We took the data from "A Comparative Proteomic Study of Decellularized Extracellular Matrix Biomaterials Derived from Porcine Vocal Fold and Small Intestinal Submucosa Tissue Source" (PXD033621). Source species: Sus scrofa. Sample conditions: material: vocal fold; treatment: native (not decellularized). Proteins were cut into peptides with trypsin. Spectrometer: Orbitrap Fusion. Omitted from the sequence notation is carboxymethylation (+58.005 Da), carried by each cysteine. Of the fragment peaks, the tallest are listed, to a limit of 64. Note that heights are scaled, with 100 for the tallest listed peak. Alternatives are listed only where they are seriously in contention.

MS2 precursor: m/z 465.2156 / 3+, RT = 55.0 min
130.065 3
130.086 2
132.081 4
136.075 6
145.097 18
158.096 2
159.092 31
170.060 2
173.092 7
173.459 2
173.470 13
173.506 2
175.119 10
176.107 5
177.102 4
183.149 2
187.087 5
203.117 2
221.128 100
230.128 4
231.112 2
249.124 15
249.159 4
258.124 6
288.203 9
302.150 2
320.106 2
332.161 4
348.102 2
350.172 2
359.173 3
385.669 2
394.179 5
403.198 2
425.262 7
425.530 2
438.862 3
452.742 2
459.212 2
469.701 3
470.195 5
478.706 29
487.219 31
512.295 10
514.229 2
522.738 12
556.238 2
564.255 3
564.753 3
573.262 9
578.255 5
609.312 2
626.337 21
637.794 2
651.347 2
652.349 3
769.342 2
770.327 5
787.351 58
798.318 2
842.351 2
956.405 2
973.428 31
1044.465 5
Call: TFTAWCNSHLR
Conf.: confident
Formula: C61H88N18O18S; Calculated mass: 1392.6245 Da; Precursor mass error: +0.4 ppm; Intensity explained: 84%; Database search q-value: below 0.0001; Residues whose order the peaks leave open: T1-F2
Annotation:
mz,ion
175.12,y1 +R
288.20,y2 +L
425.26,y3 +H
512.30,y4 +S
626.34,y5 +N
787.35,y6 +C
394.18,y6++
973.43,y7 +W
487.22,y7++
1044.47,y8 +A
522.74,y8++
573.26,y9++ +T
249.12,b2 +TF
350.17,b3 +T
609.31,y5-NH3
769.34,y6-H2O
770.33,y6-NH3
385.67,y6-NH3++
956.41,y7-NH3
478.71,y7-NH3++
514.23,y8-NH3++
564.26,y9-H2O++
564.75,y9-NH3++
637.79,y10-H2O++
231.11,b2-H2O
332.16,b3-H2O
403.20,b4-H2O
221.13,a2
459.21,precursor-H2O+++
145.10,internal TA-CO
173.09,internal TA
230.13,internal AW-CO
258.12,internal AW
320.11,internal WC-CO
348.10,internal WC
359.17,internal TAW
159.09,imm. W